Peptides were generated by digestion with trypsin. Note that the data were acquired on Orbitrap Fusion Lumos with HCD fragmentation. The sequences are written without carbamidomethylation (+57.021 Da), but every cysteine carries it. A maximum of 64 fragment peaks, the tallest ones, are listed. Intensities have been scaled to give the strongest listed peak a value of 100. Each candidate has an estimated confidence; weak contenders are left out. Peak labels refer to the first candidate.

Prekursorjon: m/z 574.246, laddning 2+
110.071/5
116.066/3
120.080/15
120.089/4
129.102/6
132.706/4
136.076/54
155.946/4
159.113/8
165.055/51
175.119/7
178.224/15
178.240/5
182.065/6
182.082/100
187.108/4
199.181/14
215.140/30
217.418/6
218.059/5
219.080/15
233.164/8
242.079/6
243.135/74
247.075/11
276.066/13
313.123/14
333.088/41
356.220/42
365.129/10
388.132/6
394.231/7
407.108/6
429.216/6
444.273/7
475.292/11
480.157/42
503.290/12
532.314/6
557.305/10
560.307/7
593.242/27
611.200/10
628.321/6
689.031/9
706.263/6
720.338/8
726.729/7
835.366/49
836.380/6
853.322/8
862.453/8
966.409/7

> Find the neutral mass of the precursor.
It comes to 1146.477 Da, via (m/z − 1.00728) × 2.

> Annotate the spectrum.
182.082 y1+; 313.123 y2+; 243.135 b2+; 356.220 b3+; 503.290 b4+; 560.307 b5+; 720.338 b6+; 835.366 b7+; 966.409 b8+; 215.140 a2+; 475.292 a4+; 532.314 a5+; 218.059 internal GC; 219.080 internal DM-CO; 247.075 internal DM; 276.066 internal CD; 333.088 internal GCD; 365.129 internal FGC; 407.108 internal CDM; 480.157 internal FGCD; 120.080 imm(F); 136.076 imm(Y)

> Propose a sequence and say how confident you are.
{"LELFGCDMY": "almost certain"}

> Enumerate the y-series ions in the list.
y1 and y2.

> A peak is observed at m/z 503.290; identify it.
Peak at m/z 503.290, assigned b4+: the first 4 residues (LELF), charge 1+.